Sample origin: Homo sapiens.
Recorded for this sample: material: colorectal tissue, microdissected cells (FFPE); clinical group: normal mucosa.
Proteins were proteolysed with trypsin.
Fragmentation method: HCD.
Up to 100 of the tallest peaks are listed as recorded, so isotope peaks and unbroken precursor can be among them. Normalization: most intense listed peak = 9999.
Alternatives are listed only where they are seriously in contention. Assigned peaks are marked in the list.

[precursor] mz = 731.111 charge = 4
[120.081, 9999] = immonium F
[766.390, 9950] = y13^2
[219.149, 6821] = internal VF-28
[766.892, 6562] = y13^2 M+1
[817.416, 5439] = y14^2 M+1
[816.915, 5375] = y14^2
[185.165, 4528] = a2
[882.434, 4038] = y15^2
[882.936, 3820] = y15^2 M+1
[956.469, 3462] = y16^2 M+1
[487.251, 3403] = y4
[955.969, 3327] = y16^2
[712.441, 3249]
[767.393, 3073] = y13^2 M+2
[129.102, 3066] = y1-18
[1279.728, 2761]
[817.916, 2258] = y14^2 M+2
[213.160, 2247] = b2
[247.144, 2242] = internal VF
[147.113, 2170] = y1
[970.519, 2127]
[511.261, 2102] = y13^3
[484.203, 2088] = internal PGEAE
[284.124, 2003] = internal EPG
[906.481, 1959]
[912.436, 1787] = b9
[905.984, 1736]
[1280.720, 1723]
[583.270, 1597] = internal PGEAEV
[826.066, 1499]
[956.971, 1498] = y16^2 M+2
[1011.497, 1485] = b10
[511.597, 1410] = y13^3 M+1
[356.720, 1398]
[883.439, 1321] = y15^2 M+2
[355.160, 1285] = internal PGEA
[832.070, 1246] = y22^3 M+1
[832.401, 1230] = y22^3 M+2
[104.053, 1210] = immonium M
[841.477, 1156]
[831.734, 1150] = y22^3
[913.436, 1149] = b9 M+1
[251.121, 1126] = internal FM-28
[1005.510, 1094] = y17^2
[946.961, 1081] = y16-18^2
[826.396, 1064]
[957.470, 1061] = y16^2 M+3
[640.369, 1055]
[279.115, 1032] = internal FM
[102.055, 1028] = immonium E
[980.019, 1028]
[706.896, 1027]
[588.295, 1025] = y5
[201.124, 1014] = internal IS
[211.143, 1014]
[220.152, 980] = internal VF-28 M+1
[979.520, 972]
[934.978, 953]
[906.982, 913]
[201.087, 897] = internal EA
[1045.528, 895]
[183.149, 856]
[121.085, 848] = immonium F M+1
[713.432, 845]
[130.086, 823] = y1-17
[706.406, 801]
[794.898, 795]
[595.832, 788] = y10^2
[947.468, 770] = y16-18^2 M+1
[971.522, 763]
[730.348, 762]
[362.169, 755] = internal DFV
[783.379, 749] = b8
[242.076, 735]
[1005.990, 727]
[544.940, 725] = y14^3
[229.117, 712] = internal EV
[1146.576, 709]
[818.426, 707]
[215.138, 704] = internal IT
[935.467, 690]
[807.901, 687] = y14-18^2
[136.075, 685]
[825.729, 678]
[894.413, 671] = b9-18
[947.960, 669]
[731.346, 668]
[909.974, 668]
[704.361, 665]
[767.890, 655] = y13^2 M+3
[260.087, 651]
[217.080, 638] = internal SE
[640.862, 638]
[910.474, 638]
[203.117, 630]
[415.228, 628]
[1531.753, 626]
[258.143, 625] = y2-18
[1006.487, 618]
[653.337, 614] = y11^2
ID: VISEPGEAEVFMTPEDFVRSITPNEK, very high, 99%
Modifications: none
Formula: C129H201N31O44S
Calculated monoisotopic mass: 2920.4164 Da
Bond coverage: 13 of 25
Precursor neutral mass: 2920.415 Da
Residues whose order the peaks leave open: V1-I2, S3-E4, P5-A8, P14-E15, F17-I21, P23-E25